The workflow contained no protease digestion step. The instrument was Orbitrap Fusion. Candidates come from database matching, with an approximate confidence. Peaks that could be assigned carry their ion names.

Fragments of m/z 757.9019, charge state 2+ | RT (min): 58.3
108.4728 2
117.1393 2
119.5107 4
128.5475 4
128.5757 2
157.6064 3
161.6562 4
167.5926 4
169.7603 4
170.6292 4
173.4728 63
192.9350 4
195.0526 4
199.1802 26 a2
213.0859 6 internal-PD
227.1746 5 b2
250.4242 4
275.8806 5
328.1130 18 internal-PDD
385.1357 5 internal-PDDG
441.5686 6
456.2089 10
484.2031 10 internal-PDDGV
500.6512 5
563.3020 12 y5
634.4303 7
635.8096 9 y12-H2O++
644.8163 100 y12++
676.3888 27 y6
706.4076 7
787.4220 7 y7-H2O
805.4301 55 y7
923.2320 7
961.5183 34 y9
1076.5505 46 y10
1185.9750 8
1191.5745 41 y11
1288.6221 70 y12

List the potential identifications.
- LLPDDGVELSTVEK - 0.99

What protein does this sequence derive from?
Serpin B9 (SERPINB9, P50453), residues 231 to 244.

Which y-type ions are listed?
y5, y6, y7, y9, y10, y11 and y12.